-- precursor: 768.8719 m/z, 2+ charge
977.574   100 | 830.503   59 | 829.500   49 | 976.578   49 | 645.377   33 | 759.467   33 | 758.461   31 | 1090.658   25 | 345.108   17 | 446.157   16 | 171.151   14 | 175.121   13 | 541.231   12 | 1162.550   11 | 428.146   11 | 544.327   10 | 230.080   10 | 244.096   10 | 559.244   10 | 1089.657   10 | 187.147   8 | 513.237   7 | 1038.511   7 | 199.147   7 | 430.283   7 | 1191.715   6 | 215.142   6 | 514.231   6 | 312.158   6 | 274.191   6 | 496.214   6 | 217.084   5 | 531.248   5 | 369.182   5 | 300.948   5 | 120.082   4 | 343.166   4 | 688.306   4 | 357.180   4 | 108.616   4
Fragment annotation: y9 = 1162.550; b3-18 = 244.096; b4-18 = 357.180; imm F = 120.082
ID: SSSIWDMAFDHLK [60%]

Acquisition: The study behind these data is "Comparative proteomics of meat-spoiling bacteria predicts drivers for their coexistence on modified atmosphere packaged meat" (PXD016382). Sample conditions: material: bacterial cells; medium: meat simulation medium; time: exponential growth phase. Proteins were digested with trypsin. Fragmentation by HCD; spectra measured on Q Exactive HF-X.